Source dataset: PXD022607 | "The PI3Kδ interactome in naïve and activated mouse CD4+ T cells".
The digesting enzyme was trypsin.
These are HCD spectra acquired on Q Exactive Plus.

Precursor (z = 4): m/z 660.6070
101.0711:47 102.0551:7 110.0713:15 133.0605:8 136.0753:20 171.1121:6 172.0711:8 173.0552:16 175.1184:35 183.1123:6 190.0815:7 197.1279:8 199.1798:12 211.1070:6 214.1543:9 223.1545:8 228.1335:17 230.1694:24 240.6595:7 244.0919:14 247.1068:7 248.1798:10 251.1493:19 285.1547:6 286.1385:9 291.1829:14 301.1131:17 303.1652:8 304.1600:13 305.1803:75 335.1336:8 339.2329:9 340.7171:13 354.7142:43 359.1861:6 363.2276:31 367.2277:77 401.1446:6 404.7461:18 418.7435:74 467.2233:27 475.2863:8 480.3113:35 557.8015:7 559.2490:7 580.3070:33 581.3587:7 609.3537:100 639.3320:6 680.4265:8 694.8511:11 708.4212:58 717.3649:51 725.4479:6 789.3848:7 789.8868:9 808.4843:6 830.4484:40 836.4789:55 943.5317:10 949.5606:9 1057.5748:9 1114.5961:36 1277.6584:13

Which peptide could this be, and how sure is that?
(+229.16)-HIEVQILGDQYGNILHLYER
Conf.: very high

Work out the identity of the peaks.
609.3537 is b3 | 367.2277 is b1 | 305.1803 is b3^2 | 418.7435 is b5^2 | 708.4212 is b4 | 836.4789 is b5 | 717.3649 is y5 | 101.0711 is immonium Q | 354.7142 is b4^2 | 830.4484 is y6 | 1114.5961 is y9 | 480.3113 is b2 | 175.1184 is y1 | 580.3070 is y4 | 467.2233 is y3 | 230.1694 is intact tag | 136.0753 is immonium Y | 251.1493 is int. LH | 228.1335 is int. VQ | 301.1131 is int. GDQ | 173.0552 is int. GD | 110.0713 is immonium H | 244.0919 is int. DQ | 304.1600 is y2 | 1277.6584 is y10 | 694.8511 is y11-NH3^2 | 943.5317 is y7 | 1057.5748 is y8 | 339.2329 is a1 | 949.5606 is b6 | 286.1385 is int. LGD | 789.8868 is y13^2 13C | 335.1336 is int. YGN | 680.4265 is a4 | 172.0711 is int. GN | 223.1545 is int. LH-CO | 475.2863 is b6^2 | 789.3848 is y13^2 | 557.8015 is y9^2 | 102.0551 is immonium E | 581.3587 is a3 | 240.6595 is b2^2 | 639.3320 is y10^2 | 808.4843 is a5 | 359.1861 is y5^2 | 171.1121 is int. LG | 285.1547 is int. GNI

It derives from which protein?
Pyruvate carboxylase, mitochondrial (Pc, Q05920), residues 244 to 263; number of other genes with the same peptide: 1.